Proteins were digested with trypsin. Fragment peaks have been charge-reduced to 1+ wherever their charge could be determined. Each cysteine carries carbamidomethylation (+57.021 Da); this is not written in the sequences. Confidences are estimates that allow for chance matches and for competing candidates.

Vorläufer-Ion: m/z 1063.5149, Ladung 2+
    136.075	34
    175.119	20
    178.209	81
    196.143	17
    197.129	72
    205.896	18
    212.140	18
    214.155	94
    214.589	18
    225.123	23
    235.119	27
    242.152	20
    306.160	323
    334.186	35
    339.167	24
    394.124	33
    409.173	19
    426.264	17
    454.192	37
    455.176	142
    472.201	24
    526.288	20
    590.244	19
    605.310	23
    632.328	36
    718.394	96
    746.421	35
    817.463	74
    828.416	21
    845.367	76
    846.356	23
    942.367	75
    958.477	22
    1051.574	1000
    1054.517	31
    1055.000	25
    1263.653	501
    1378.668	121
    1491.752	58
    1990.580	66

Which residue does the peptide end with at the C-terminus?
Arginine, i.e. R.

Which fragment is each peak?
175.119 y1 +R
306.160 y2 +M
605.310 y5 +LAD
718.394 y6 +L
817.463 y7 +V
1051.574 y9 +PH
526.288 y9^2
1263.653 y11 +PD
632.328 y11^2
1378.668 y12 +D
1491.752 y13 +L
242.152 b2 +QI
472.201 b4 +DD
225.123 b2-NH3
339.167 b3-H2O
454.192 b4-H2O
455.176 b4-NH3
845.367 b7-H2O
846.356 b7-NH3
214.155 a2
1054.517 parent-H2O^2
1055.000 parent-NH3^2
235.119 internal PH
334.186 internal PHV
394.124 internal DDY
136.075 immonium Y

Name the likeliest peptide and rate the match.
QIDDYLDPDPHVLLADMR (confident)

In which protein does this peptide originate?
GPN-loop GTPase 3 (LOC118274677, A0A2H1V8F0, Spodoptera frugiperda), residues 185 to 202; it is shared, with other genes numbering 1.